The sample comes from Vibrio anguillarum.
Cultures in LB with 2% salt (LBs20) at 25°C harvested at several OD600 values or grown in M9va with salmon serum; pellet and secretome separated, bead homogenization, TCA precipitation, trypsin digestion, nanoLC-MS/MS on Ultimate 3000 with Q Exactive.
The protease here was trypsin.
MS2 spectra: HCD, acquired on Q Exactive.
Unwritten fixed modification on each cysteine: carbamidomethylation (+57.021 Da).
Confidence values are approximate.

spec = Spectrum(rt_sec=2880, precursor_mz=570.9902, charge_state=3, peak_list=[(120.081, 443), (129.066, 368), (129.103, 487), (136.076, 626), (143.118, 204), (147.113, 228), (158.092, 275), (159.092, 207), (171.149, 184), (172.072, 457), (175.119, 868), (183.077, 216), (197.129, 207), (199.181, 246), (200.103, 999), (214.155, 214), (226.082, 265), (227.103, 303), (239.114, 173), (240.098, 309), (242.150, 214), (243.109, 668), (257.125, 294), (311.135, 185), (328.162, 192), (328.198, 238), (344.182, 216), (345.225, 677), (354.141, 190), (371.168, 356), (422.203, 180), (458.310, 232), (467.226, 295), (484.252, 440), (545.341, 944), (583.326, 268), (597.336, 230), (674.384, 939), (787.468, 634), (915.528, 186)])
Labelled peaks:
ion	m/z
int AQ	200.103
y5	545.341
y6	674.384
y1	175.119
y3	345.225
b3	243.109
y7	787.468
b2	172.072
b5	484.252
int GA	129.066
b4	371.168
b5-NH3	467.226
int QQ	257.125
y1-NH3	158.092
b3-NH3	226.082
y3-NH3	328.198
y4	458.310
b6	597.336
int QL-CO	214.155
int QL	242.150
int AQQ	328.162
b4-NH3	354.141
y8	915.528
Possible identities: {"NGAQLIAQQLESLGIR": "near certain, 99%"}
Modifications: none; Molecular formula: C73H127N23O24; Calculated monoisotopic mass: 1709.9424 Da; Cleavages seen: 12 of 15; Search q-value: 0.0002; Protein match: Acetolactate synthase AlsS (alsS, A0AAW4AYN4); Measured neutral mass: 1709.949 Da